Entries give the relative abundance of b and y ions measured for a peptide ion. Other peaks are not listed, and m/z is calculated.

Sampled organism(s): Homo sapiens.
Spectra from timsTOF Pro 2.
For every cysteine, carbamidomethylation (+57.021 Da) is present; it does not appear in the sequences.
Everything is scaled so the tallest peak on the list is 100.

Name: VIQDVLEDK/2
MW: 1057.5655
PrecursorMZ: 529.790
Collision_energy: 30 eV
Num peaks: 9
213.160 48 b2
262.140 100 y2
391.182 20 y3
456.245 53 b4
504.266 17 y4
603.335 82 y5
718.362 61 y6
846.420 61 y7
959.504 30 y8

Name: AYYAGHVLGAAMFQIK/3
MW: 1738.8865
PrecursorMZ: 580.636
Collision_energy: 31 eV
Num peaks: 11
388.255 32 y3
535.324 44 y4
666.364 27 y5
676.826 77 b13++
737.401 30 y6
753.400 58 y14++
762.357 45 b7
808.439 51 y7
834.932 58 y15++
865.460 100 y8
978.544 14 y9

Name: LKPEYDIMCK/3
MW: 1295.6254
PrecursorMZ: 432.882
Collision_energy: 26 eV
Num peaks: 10
276.138 51 y4++
307.143 94 y2
438.184 100 y3
468.282 28 b4
528.230 53 y8++
551.268 19 y4
666.295 37 y5
746.372 11 b6
829.358 22 y6
859.456 40 b7

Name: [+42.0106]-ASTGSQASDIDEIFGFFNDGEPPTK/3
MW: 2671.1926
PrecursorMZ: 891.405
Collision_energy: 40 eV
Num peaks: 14
248.160 63 y2
429.204 58 y8++
442.266 100 y4
446.188 31 b5
628.330 64 y6
645.284 31 b7
732.316 47 b8
743.357 24 y7
847.343 48 b9
857.400 56 y8
960.427 27 b10
1004.468 23 y9
1151.537 34 y10
1208.558 32 y11

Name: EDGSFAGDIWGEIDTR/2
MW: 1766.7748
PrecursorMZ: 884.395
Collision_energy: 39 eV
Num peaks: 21
276.167 28 y2
302.098 15 b3
389.130 39 b4
391.194 43 y3
504.278 26 y4
536.199 36 b5
607.236 41 b6
633.320 21 y5
664.257 28 b7
690.342 100 y6
779.284 28 b8
876.421 56 y7
892.368 24 b9
989.505 11 y8
1078.448 5 b10
1104.532 6 y9
1135.469 5 b11
1161.553 29 y10
1232.591 23 y11
1264.512 6 b12
1379.659 6 y12